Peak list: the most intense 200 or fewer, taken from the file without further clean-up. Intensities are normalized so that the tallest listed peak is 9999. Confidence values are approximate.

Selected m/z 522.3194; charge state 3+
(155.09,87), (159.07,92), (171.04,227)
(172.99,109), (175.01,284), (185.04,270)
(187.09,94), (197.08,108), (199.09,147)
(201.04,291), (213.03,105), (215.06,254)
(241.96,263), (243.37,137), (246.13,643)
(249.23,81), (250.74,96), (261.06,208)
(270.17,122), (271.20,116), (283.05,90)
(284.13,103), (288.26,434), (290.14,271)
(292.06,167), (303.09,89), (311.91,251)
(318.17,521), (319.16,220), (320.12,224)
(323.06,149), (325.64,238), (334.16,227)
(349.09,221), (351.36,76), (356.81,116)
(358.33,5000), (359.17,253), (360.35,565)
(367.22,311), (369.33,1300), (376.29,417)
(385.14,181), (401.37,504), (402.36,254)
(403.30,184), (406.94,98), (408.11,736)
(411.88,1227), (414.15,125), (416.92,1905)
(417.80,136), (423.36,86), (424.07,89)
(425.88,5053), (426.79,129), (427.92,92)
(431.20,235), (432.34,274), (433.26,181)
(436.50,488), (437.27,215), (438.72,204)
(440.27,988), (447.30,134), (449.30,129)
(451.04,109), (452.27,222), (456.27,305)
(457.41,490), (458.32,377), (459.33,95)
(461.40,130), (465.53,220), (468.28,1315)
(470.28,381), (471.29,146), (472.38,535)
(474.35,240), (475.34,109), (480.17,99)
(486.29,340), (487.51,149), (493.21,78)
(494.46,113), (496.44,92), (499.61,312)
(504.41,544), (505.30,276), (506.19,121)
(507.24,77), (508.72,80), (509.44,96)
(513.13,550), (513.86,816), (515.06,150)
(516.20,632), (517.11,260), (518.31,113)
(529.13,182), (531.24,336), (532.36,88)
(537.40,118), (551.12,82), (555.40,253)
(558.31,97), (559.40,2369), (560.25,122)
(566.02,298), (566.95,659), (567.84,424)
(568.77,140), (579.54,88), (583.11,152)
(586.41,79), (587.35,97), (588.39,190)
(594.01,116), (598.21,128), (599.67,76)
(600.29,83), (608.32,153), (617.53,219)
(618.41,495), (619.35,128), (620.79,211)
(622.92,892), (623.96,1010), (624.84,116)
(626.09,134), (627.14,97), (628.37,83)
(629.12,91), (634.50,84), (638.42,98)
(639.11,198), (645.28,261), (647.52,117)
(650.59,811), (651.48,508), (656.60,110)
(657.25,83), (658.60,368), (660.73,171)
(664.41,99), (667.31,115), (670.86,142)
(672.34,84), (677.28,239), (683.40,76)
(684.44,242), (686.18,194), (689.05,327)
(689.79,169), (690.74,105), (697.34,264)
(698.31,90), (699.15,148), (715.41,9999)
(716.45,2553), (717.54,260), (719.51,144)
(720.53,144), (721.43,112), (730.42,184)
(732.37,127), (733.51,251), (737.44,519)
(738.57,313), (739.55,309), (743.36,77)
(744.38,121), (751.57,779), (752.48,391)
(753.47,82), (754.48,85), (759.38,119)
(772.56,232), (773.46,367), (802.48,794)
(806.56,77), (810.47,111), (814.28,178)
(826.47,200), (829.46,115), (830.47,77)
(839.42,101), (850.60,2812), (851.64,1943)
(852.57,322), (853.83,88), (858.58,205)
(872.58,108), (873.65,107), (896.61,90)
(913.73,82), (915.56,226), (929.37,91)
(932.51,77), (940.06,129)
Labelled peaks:
246.13: y2
358.33: y7²⁺
416.92: b8-H2O²⁺
425.88: b8²⁺
440.27: b4
531.24: y5
532.36: y5 13C
618.41: y6
619.35: y6 13C
650.59: b6
715.41: y7
716.45: y7 13C
751.57: b7
752.48: b7 13C
850.60: b8
851.64: b8 13C
915.56: y9
Peptide: IGRLPITVPSGVEVK (prob. 0.99)
Calculated monoisotopic mass: 1563.9348 Da
Precursor mass error: +1.0 ppm
Share of listed intensity explained: 44%
Bond coverage: 7 of 14
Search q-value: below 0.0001
Source protein: Large ribosomal subunit protein uL6 (rplF, U1G9S0)
Protein's organism: Cutibacterium granulosum
Precursor neutral mass: 1563.936 Da
Order not shown by the fragments: I1-L4, P5-I6, G11-E13, V14-K15

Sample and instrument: Species of origin: Cutibacterium granulosum DSM 20700. Protease used: trypsin. Fragment spectra were generated by CID and measured on Orbitrap Fusion Lumos. Fragment m/z values are accurate only to about 0.5.